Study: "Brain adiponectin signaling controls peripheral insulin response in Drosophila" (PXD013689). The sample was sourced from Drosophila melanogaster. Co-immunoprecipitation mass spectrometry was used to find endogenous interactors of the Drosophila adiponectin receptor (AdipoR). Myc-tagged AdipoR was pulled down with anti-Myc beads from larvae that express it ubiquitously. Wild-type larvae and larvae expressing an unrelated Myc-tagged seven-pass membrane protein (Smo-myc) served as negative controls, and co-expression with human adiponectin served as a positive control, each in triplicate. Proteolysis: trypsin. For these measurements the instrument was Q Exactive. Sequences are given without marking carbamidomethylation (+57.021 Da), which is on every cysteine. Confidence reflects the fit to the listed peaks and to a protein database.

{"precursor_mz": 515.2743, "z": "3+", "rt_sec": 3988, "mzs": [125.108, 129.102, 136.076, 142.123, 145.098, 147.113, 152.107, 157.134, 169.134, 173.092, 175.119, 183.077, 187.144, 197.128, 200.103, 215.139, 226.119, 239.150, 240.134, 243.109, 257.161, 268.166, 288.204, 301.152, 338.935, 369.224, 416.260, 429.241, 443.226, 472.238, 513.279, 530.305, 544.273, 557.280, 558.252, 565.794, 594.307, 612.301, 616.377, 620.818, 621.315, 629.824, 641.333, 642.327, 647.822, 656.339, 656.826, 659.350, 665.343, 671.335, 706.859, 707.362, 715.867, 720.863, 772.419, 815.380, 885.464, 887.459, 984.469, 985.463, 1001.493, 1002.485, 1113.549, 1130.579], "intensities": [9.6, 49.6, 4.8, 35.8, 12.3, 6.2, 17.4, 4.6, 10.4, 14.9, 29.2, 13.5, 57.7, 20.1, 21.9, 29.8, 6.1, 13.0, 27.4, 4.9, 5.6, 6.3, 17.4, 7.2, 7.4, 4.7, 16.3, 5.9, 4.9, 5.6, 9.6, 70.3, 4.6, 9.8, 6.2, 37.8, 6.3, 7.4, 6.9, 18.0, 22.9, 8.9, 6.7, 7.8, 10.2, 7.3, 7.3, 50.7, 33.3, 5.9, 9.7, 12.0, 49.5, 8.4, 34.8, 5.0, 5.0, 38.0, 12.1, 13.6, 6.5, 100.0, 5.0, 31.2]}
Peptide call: LTAQKN[+0.9840]DLENQLR
Confidence: firm
Modified residues: deamidation on N6
Chemical formula: C64H110N20O24
Calculated monoisotopic mass: 1542.8002 Da
Precursor error: +0.6 ppm
Intensity explained: 72%
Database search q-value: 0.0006
Residues whose order the peaks leave open: D7-L8
Ion assignments:
m/z 145.098: internal-TA-CO
m/z 173.092: internal-TA
m/z 175.119: y1
m/z 187.144: a2
m/z 197.128: b2-H2O
m/z 200.103: internal-AQ
m/z 215.139: b2
m/z 243.109: internal-NQ
m/z 257.161: internal-QK
m/z 268.166: b3-H2O
m/z 288.204: y2
m/z 301.152: internal-TAQ
m/z 416.260: y3
m/z 443.226: internal-AQKN[+0.9840]
m/z 472.238: internal-KN[+0.9840]DL
m/z 513.279: y4-NH3
m/z 530.305: y4
m/z 557.280: y9-NH3++
m/z 565.794: y9++
m/z 620.818: y10-H2O++
m/z 621.315: y10-NH3++
m/z 629.824: y10++
m/z 641.333: y5-H2O
m/z 642.327: y5-NH3
m/z 656.339: y11-H2O++
m/z 656.826: y11-NH3++
m/z 659.350: y5
m/z 665.343: y11++
m/z 706.859: y12-H2O++
m/z 707.362: y12-H2O++ isotope
m/z 715.867: y12++
m/z 885.464: b8
m/z 887.459: y7
m/z 984.469: y8-H2O
m/z 985.463: y8-NH3
m/z 1002.485: y8
m/z 1113.549: y9-NH3
m/z 1130.579: y9